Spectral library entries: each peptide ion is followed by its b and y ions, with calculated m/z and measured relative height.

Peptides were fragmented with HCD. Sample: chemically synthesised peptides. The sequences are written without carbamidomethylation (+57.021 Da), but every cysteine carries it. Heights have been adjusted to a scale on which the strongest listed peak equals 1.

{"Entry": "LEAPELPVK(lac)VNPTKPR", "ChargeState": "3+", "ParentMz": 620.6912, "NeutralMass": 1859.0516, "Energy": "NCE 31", "msms": [[175.119, 1.00, "y1"], [243.134, 0.95, "b2"], [251.161, 0.02, "y4 2+"], [272.172, 0.38, "y2"], [299.687, 0.14, "y5 2+"], [314.171, 0.16, "b3"], [406.243, 0.02, "y7 2+"], [411.224, 0.12, "b4"], [501.314, 0.02, "y4"], [525.297, 0.36, "b9 2+"], [540.266, 0.11, "b5"], [555.835, 0.02, "y9 2+"], [598.367, 0.32, "y5"], [653.350, 0.09, "b6"], [660.904, 0.23, "y11 2+"], [712.410, 0.24, "y6"], [725.425, 0.08, "y12 2+"], [773.951, 0.18, "y13 2+"], [809.470, 0.08, "y14 2+"], [811.478, 0.17, "y7"], [1011.595, 0.22, "y8"], [1110.663, 0.02, "y9"], [1207.716, 0.36, "y10"], [1320.800, 0.05, "y11"], [1449.842, 0.02, "y12"]]}

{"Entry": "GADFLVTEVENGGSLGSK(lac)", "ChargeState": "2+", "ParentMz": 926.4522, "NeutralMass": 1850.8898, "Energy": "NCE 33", "msms": [[129.066, 0.08, "b2"], [244.093, 0.39, "b3"], [391.161, 0.21, "b4"], [504.245, 0.29, "b5"], [603.314, 0.07, "b6"], [704.361, 0.03, "b7"], [920.432, 0.09, "y9"], [1019.500, 0.05, "y10"], [1148.543, 0.27, "y11"], [1232.579, 0.11, "b12"], [1249.591, 1.00, "y12"], [1348.659, 0.48, "y13"], [1461.743, 0.09, "y14"]]}

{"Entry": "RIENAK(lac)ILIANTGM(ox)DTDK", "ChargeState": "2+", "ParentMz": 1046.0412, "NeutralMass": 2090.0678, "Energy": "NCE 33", "msms": [[147.113, 0.38, "y1"], [262.140, 0.29, "y2"], [363.187, 0.69, "y3"], [399.235, 0.13, "b3"], [478.214, 0.44, "y4"], [783.319, 0.20, "y7"], [784.431, 0.39, "b6"], [897.362, 0.20, "y8"], [897.515, 0.66, "b7"], [968.399, 0.36, "y9"], [1010.599, 0.86, "b8"], [1123.683, 1.00, "b9"], [1194.720, 0.53, "b10"], [1308.763, 0.56, "b11"]]}

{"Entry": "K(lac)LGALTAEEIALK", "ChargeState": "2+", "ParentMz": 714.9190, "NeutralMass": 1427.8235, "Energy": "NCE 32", "msms": [[147.113, 0.66, "y1"], [260.197, 0.19, "y2"], [314.207, 0.56, "b2"], [331.234, 0.11, "y3"], [371.229, 0.43, "b3"], [442.266, 0.33, "b4"], [444.318, 0.09, "y4"], [555.350, 0.05, "b5"], [573.361, 0.15, "y5"], [702.403, 0.07, "y6"], [773.440, 0.16, "y7"], [874.488, 0.40, "y8"], [985.520, 0.10, "b9"], [987.572, 0.17, "y9"], [1058.609, 0.14, "y10"], [1115.631, 1.00, "y11"], [1228.715, 0.24, "y12"]]}